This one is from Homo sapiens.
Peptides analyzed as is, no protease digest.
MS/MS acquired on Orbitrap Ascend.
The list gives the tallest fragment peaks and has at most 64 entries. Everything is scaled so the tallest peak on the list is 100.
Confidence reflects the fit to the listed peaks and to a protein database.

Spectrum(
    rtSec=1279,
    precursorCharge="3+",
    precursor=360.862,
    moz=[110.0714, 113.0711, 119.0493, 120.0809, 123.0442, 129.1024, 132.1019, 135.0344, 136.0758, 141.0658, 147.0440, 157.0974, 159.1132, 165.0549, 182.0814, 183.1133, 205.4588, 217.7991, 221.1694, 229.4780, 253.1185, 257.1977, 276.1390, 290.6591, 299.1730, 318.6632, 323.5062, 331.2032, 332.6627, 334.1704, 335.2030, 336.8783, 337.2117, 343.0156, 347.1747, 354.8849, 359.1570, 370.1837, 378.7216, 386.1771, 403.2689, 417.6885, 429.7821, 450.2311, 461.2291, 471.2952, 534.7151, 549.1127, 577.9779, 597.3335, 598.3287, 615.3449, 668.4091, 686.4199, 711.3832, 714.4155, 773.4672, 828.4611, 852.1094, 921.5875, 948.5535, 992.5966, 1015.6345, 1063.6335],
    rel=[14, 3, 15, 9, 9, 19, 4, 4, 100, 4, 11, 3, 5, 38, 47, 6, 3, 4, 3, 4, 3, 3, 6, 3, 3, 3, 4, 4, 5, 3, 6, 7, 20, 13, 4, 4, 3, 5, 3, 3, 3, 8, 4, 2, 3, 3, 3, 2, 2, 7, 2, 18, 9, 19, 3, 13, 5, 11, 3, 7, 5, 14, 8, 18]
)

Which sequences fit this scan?
KKVDGSVNAY
Probability: 99%

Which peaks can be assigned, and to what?
m/z 182.0814: y1
m/z 253.1185: y2
m/z 257.1977: b2
m/z 129.1024: b2(2+)
m/z 471.2952: b4
m/z 615.3449: b6
m/z 714.4155: b7
m/z 828.4611: b8
m/z 597.3335: b6-H2O
m/z 299.1730: b6-H2O(2+)
m/z 686.4199: a7
m/z 359.1570: internal VDGS
m/z 136.0758: imm. Y

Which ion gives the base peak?
m/z 136.0758 is imm. Y: the immonium ion of tyrosine.

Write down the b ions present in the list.
b2, b4, b6, b7 and b8.

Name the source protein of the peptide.
U4/U6.U5 small nuclear ribonucleoprotein 27 kDa protein (SNRNP27, Q8WVK2), residues 118 to 127.

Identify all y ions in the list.
y1 and y2.